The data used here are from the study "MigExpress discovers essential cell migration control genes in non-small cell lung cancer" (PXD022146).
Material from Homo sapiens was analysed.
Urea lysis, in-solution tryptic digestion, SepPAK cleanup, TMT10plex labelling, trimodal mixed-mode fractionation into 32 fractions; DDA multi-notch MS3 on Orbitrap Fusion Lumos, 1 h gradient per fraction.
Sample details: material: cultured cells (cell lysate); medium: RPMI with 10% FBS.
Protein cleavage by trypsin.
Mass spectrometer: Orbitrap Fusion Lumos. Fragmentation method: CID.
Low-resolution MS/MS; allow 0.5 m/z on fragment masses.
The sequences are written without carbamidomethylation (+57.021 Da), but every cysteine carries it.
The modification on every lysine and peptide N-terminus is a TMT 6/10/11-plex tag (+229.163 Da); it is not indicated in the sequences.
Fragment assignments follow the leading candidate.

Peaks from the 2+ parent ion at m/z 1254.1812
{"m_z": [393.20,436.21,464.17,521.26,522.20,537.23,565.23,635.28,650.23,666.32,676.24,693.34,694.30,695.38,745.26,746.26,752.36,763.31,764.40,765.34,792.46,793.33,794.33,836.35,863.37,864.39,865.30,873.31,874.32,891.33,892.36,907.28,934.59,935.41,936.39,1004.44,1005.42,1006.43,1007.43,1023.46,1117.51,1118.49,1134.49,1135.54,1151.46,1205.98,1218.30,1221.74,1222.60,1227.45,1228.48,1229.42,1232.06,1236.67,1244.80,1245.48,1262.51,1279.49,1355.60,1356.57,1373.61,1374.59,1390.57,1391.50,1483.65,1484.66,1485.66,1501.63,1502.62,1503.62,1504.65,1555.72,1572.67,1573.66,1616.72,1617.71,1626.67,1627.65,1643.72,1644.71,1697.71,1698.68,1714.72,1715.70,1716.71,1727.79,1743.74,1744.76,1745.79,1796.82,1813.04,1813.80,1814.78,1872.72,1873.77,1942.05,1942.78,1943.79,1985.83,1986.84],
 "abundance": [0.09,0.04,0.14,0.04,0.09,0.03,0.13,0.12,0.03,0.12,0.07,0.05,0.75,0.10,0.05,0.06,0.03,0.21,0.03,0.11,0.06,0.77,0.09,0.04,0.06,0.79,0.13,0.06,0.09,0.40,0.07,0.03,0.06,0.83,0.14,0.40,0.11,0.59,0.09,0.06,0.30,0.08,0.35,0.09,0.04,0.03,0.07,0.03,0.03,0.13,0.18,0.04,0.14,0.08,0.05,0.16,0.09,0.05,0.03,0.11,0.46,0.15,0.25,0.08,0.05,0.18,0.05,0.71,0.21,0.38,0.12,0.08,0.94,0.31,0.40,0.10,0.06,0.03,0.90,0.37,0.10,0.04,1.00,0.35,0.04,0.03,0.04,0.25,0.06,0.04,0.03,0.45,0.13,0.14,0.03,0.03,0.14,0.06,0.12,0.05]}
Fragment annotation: 393.20 is y3 | 436.21 is a2 | 464.17 is b2 | 522.20 is y4 | 537.23 is a3 | 565.23 is b3 | 635.28 is y5 | 666.32 is a4 | 676.24 is b4-H2O | 694.30 is b4 | 695.38 is b4 isotope | 745.26 is y6-H2O | 746.26 is y6-NH3 | 763.31 is y6 | 764.40 is y6 isotope | 765.34 is a5 | 793.33 is b5 | 794.33 is b5 isotope | 836.35 is a6 | 864.39 is b6 | 865.30 is b6 isotope | 873.31 is y7-H2O | 874.32 is y7-NH3 | 891.33 is y7 | 892.36 is y7 isotope | 935.41 is b7 | 936.39 is b7 isotope | 1004.44 is y8 | 1005.42 is y8 isotope | 1006.43 is b8 | 1007.43 is b8 isotope | 1117.51 is y9 | 1118.49 is y9 isotope | 1134.49 is b9 | 1135.54 is b9 isotope | 1228.48 is y10-NH3 | 1229.42 is y10-NH3 isotope | 1262.51 is b10 | 1355.60 is y11-H2O | 1356.57 is y11-NH3 | 1373.61 is y11 | 1374.59 is y11 isotope | 1390.57 is b11 | 1391.50 is b11 isotope | 1483.65 is y12-H2O | 1484.66 is y12-NH3 | 1501.63 is y12 | 1502.62 is y12 isotope | 1503.62 is b12 | 1504.65 is b12 isotope | 1555.72 is y13-NH3 | 1572.67 is y13 | 1573.66 is y13 isotope | 1616.72 is b13 | 1617.71 is b13 isotope | 1626.67 is y14-NH3 | 1627.65 is y14-NH3 isotope | 1643.72 is y14 | 1644.71 is y14 isotope | 1697.71 is y15-NH3 | 1698.68 is y15-NH3 isotope | 1714.72 is y15 | 1715.70 is y15 isotope | 1727.79 is b14-NH3 | 1744.76 is b14 | 1745.79 is b14 isotope | 1796.82 is y16-NH3 | 1813.80 is y16 | 1814.78 is y16 isotope | 1872.72 is b15 | 1873.77 is b15 isotope | 1942.78 is y17 | 1943.79 is y17 isotope | 1985.83 is b16 | 1986.84 is b16 isotope
Ranked matches:
#1 AYTEVAAAQQQLLQQLEFAR: high, 99%
PTMs: only the fixed ones
Elemental formula: C109[13C]4H180N29[15N]O34
Theoretical neutral mass: 2506.3383 Da
Mass error: +3.8 ppm
Explained intensity: 92%
Cleavages seen: 16 of 19
Protein's organism: Homo sapiens
Observed mass: 2506.348 Da
Stretches of unproven order: A1-Y2, F18-R20